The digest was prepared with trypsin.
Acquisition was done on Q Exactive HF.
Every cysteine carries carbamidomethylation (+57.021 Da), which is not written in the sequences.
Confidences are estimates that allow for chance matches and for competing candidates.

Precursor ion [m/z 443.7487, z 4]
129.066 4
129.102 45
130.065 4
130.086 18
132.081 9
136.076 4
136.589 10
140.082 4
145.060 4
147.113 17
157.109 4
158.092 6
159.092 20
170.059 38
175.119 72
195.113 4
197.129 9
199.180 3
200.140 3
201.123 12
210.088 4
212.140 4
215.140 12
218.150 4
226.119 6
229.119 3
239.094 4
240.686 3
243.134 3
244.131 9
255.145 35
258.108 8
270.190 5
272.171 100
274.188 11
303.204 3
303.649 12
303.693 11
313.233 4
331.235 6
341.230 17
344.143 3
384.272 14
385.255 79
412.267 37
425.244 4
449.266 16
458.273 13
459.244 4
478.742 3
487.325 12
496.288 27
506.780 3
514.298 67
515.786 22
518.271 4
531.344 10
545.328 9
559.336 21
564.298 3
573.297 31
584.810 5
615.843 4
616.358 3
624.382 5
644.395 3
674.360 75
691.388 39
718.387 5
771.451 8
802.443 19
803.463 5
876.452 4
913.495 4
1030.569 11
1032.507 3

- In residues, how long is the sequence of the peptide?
  15 amino acid residues.

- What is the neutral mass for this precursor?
  Mass (neutral) 1770.966 Da, computed as (m/z − 1.00728) × 4.

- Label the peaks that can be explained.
  136.589 -> y2++ | 157.109 -> y1-H2O | 158.092 -> y1-NH3 | 175.119 -> y1 | 201.123 -> internal-ID-CO | 215.140 -> internal-LE-CO | 229.119 -> internal-ID | 243.134 -> internal-LE | 244.131 -> internal-DK | 255.145 -> y2-NH3 | 270.190 -> b2 | 272.171 -> y2 | 313.233 -> a3 | 341.230 -> b3 | 344.143 -> internal-IDD | 384.272 -> a4 | 385.255 -> y3 | 412.267 -> b4 | 449.266 -> b8-H2O++ | 458.273 -> b8++ | 496.288 -> y4-H2O | 506.780 -> b9-H2O++ | 514.298 -> y4 | 515.786 -> b9++ | 559.336 -> b5 | 564.298 -> b10-H2O++ | 573.297 -> b10++ | 674.360 -> b6 | 1030.569 -> b9

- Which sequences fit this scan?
  RLAAFDKIDDLELPR
Est. probability: 0.99

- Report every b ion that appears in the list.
  b2, b3, b4, b5, b6, b8, b9 and b10.